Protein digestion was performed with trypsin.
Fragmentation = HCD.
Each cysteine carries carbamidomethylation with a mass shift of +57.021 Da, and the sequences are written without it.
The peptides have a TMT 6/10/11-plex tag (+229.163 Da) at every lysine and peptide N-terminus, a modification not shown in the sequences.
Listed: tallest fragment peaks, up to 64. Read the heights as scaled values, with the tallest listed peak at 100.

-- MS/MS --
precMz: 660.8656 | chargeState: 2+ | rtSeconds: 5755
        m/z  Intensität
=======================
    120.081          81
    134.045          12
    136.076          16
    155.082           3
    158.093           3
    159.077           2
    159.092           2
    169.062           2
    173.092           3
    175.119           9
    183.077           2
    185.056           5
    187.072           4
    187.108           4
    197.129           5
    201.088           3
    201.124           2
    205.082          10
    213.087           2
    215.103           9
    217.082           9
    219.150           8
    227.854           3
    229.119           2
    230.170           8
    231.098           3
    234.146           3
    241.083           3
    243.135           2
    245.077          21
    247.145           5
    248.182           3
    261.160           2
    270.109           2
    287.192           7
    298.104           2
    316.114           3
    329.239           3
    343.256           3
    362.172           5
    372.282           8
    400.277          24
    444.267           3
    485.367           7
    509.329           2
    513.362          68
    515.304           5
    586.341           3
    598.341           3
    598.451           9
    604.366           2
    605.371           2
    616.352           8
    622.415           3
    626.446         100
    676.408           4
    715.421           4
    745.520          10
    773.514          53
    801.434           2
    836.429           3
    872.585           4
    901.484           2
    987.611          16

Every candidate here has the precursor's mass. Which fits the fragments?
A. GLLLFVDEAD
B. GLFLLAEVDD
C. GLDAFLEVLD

Best fit: A
How many b and y ions does each candidate match? 9 for A, 4 for B and 5 for C.

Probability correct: 0.99
Peak identities:
120.08,immonium F
134.05,y(1)
173.09,internal EA-CO
183.08,internal EA-H2O
187.07,y(2)-H2O
187.11,internal VD-CO
201.09,internal EA
205.08,y(2)
215.10,internal VD
217.08,internal DE-CO
219.15,internal FV-CO
230.17,intact tag
245.08,internal DE
247.15,internal FV
261.16,internal LF
287.19,b(1)
316.11,y(3)-H2O
362.17,internal FVD
372.28,a(2)
400.28,b(2)
485.37,a(3)
513.36,b(3)
598.45,a(4)
626.45,b(4)
745.52,a(5)
773.51,b(5)
872.59,b(6)
987.61,b(7)